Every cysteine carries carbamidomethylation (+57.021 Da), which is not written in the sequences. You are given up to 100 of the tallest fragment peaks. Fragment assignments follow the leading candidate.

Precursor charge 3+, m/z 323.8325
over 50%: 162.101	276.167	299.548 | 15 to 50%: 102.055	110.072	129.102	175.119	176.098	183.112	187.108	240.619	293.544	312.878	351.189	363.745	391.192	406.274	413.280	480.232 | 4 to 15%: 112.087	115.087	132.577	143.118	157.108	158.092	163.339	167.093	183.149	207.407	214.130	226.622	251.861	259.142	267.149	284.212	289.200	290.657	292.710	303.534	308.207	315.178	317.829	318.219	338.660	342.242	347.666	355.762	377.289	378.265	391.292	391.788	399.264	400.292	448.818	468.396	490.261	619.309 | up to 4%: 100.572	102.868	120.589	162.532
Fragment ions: immonium E 102.055; immonium H 110.072; immonium R-NH3 112.087; y1-H2O 157.108; y1-NH3 158.092; b3-H2O^2+ 167.093; y1 175.119; b3^2+ 176.098; b2 214.130; b4^2+ 240.619; y2-NH3 259.142; y2 276.167; parent-H2O^3+ 317.829; b6-H2O^2+ 338.660; b6^2+ 347.666; b3 351.189; y3 391.192; b4 480.232; y4 490.261; y5 619.309
Top hit: RGHEVDTR [0.99]
PTMs: none; Formula: C38H64N16O14; Bonds covered: 6 of 7; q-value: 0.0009; Measured neutral mass: 968.476 Da

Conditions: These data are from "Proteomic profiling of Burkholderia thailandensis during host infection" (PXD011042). Species listed for the study: Homo sapiens and Burkholderia thailandensis. The digesting enzyme was trypsin. Instrument = Q Exactive.